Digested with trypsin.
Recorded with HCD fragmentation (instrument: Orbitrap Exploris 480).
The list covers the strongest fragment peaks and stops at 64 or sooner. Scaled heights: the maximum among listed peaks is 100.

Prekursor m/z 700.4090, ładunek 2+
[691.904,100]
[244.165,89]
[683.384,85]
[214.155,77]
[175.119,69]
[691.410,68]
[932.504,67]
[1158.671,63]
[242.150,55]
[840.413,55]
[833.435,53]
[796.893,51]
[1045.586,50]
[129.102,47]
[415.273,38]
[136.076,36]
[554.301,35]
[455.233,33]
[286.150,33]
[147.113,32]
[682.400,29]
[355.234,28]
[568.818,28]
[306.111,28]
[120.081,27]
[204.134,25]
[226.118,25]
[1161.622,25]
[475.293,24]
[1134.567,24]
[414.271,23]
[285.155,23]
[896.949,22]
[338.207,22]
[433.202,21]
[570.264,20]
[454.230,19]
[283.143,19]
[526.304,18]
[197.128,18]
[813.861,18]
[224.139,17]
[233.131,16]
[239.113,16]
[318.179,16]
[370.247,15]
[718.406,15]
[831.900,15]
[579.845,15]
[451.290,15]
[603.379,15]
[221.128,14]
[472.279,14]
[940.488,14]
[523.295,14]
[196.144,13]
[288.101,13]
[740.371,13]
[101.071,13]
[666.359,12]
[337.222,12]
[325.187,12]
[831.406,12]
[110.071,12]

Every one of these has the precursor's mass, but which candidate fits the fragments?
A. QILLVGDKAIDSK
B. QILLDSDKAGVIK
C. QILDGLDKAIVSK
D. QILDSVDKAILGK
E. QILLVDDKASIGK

E
b and y ions matched to peaks: 9 for A, 8 for B, 7 for C, 8 for D and 12 for E.

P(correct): 0.99
Peaks accounted for:
147.11	y1
204.13	y2
603.38	y6
718.41	y7
833.44	y8
932.50	y9
1045.59	y10
523.30	y10++
1158.67	y11
579.85	y11++
242.15	b2
355.23	b3
129.10	y1-H2O
224.14	b2-H2O
337.22	b3-H2O
338.21	b3-NH3
451.29	b4-NH3
101.07	a1
214.16	a2
691.41	precursor-H2O++
691.90	precursor-NH3++